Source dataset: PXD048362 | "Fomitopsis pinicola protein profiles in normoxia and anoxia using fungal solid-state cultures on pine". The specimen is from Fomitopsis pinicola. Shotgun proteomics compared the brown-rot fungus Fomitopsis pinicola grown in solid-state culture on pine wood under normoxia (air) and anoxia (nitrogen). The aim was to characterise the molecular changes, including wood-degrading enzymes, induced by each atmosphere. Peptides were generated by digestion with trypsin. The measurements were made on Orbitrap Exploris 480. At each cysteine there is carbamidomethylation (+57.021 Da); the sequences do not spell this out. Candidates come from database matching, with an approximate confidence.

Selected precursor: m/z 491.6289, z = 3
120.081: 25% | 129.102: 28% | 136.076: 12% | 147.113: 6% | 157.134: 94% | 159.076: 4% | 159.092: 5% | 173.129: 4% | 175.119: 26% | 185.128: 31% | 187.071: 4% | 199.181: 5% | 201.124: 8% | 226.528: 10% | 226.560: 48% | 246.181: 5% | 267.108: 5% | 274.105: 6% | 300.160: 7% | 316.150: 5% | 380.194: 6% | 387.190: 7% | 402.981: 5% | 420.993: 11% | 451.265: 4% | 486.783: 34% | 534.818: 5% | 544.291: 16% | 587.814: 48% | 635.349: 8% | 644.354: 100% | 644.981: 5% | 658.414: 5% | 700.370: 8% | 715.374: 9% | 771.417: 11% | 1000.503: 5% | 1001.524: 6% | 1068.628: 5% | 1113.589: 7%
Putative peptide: IYKPAEIDALLVK
Match confidence: 0.90
Other contenders: none found
PTMs: none
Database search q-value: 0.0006
Neutral mass: 1471.865 Da
Residues whose order the peaks leave open: I1-K3, P4-I7, D8-A9
Assigned peaks:
120.081: 25% (unassigned) | 129.102: 28% (y1-H2O) | 136.076: 12% (imm Y) | 147.113: 6% (y1) | 157.134: 94% (unassigned) | 159.076: 4% (unassigned) | 159.092: 5% (unassigned) | 173.129: 4% (unassigned) | 175.119: 26% (unassigned) | 185.128: 31% (unassigned) | 187.071: 4% (unassigned) | 199.181: 5% (unassigned) | 201.124: 8% (unassigned) | 226.528: 10% (unassigned) | 226.560: 48% (unassigned) | 246.181: 5% (y2) | 267.108: 5% (unassigned) | 274.105: 6% (unassigned) | 300.160: 7% (unassigned) | 316.150: 5% (unassigned) | 380.194: 6% (unassigned) | 387.190: 7% (unassigned) | 402.981: 5% (unassigned) | 420.993: 11% (unassigned) | 451.265: 4% (unassigned) | 486.783: 34% (unassigned) | 534.818: 5% (y10++) | 544.291: 16% (unassigned) | 587.814: 48% (unassigned) | 635.349: 8% (unassigned) | 644.354: 100% (unassigned) | 644.981: 5% (unassigned) | 658.414: 5% (y6) | 700.370: 8% (unassigned) | 715.374: 9% (unassigned) | 771.417: 11% (unassigned) | 1000.503: 5% (unassigned) | 1001.524: 6% (b9) | 1068.628: 5% (y10) | 1113.589: 7% (unassigned)